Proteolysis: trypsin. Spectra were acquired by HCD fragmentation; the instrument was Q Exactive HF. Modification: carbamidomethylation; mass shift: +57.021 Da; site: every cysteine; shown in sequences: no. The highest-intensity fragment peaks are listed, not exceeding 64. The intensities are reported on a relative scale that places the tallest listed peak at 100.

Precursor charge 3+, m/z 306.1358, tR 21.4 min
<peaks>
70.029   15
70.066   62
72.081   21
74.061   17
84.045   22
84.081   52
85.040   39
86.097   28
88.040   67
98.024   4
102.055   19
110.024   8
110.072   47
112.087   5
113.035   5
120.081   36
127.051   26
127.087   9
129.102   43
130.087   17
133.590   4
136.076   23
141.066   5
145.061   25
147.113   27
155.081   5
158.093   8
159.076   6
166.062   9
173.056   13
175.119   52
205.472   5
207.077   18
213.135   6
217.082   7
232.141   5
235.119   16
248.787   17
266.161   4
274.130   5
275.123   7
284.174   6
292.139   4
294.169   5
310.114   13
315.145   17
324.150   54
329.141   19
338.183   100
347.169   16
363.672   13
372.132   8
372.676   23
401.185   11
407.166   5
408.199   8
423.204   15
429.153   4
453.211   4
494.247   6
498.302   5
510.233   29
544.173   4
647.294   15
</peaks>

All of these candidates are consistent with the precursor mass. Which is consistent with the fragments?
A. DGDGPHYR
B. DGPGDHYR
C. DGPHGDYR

Answer: C
Matches among the b and y ions: 5 for A, 7 for B and 10 for C.

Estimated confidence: 0.99
Peaks accounted for: 175.12 [y1]; 338.18 [y2]; 453.21 [y3]; 510.23 [y4]; 647.29 [y5]; 324.15 [y5 2+]; 372.68 [y6 2+]; 248.79 [y6 3+]; 401.19 [y7 2+]; 173.06 [b2]; 407.17 [b4]; 158.09 [y1-NH3]; 315.15 [y5-H2O 2+]; 363.67 [y6-H2O 2+]; 88.04 [a1]; 145.06 [a2]; 127.09 [int GP-CO]; 155.08 [int GP]; 235.12 [int PH]; 292.14 [int GPH]; 310.11 [int HGD]; 70.07 [immonium P]; 110.07 [immonium H]; 112.09 [immonium R-NH3]; 136.08 [immonium Y]